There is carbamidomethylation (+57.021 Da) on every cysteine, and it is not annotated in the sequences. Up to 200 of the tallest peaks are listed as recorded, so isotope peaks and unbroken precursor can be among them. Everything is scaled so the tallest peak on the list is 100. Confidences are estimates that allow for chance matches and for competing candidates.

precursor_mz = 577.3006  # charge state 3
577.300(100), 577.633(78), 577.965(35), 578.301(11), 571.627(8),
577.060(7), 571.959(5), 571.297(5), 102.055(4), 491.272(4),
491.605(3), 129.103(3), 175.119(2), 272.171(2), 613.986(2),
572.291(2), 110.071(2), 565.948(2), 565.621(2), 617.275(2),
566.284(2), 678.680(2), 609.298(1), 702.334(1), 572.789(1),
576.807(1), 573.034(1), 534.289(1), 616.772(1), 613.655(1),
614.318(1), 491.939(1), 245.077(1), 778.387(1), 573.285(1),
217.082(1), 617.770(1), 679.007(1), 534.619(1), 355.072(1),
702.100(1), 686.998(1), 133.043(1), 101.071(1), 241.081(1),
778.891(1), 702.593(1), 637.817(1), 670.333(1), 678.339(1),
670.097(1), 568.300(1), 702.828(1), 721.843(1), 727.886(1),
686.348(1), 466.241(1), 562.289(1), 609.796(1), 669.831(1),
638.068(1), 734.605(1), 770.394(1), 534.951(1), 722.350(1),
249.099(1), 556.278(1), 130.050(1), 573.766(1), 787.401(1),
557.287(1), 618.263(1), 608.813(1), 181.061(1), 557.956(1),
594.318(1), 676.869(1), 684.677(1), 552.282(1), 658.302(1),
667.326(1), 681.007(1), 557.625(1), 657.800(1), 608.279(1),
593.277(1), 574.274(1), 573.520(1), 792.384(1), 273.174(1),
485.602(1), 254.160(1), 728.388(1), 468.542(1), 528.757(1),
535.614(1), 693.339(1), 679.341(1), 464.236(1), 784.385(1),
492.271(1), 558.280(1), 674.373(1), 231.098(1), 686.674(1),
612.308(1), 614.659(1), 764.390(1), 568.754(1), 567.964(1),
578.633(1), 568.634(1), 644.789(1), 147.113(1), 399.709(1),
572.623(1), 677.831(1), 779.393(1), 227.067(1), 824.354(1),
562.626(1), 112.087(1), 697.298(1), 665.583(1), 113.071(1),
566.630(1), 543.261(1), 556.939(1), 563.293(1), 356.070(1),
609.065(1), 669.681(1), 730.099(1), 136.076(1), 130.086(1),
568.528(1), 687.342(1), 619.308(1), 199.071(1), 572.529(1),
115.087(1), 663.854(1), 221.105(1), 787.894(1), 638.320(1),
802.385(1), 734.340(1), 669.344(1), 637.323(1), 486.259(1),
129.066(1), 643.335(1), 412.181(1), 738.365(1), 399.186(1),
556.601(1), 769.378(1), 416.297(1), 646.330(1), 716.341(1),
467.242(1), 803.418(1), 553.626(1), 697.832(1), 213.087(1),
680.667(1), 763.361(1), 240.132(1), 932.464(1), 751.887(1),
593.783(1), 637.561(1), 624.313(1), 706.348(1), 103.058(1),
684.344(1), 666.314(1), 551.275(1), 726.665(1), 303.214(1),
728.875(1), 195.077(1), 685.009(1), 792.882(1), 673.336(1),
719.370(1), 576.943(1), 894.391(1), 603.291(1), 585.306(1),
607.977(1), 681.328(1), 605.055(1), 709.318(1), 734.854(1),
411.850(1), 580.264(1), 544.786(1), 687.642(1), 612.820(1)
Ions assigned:
| m/z | ion |
|---|---|
| 175.12 | y1 |
| 416.30 | y3 |
| 674.37 | y5 |
| 803.42 | y6 |
| 932.46 | y7 |
| 544.79 | y8^2 |
| 594.32 | y9^2 |
| 491.27 | y11^3 |
| 543.26 | b4 |
| 399.71 | b6^2 |
| 464.24 | b7^2 |
| 528.76 | b8^2 |
| 593.28 | b9^2 |
| 657.80 | b10^2 |
| 721.84 | b11^2 |
| 778.39 | b12^2 |
| 585.31 | y9-H2O^2 |
| 663.85 | y10-NH3^2 |
| 727.89 | y11-NH3^2 |
| 241.08 | b2-H2O |
| 624.31 | b5-H2O |
| 769.38 | b12-H2O^2 |
| 102.06 | a1 |
| 231.10 | a2 |
| 571.30 | p-H2O^3 |
| 571.63 | p-NH3^3 |
| 577.30 | p^3 |
| 101.07 | imm(Q) |
| 112.09 | imm(R-NH3) |
| 103.06 | a1 isotope |
| 491.61 | y11^3 isotope |
| 491.94 | y11^3 2nd isotope |
| 492.27 | y11^3 3rd isotope |
| 571.96 | p-NH3^3 isotope |
| 572.29 | p-NH3^3 2nd isotope |
| 572.62 | p-NH3^3 3rd isotope |
| 577.63 | p^3 isotope |
| 577.97 | p^3 2nd isotope |
| 578.30 | p^3 3rd isotope |
| 593.78 | b9^2 isotope |
| 658.30 | b10^2 isotope |
| 722.35 | b11^2 isotope |
| 728.39 | y11-NH3^2 isotope |
| 778.89 | b12^2 isotope |
| 779.39 | b12^2 2nd isotope |
Proposed peptides:
#1 EEQRVREEEEKLR (confident, 99%)
Modified residues: none; Precursor mass error: +2.6 ppm; Explained intensity: 74%; Cleavages seen: 10 of 12; Neutral mass: 1728.880 Da; Residues whose order the peaks leave open: Q3-R4

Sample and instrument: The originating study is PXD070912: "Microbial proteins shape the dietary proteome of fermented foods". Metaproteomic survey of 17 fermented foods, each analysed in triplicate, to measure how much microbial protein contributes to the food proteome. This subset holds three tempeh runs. The sample: material: tempeh; extract: SDS lysate, S-Trap tryptic peptides. The digest was prepared with trypsin. Spectra from Orbitrap Exploris 480, fragmentation method HCD.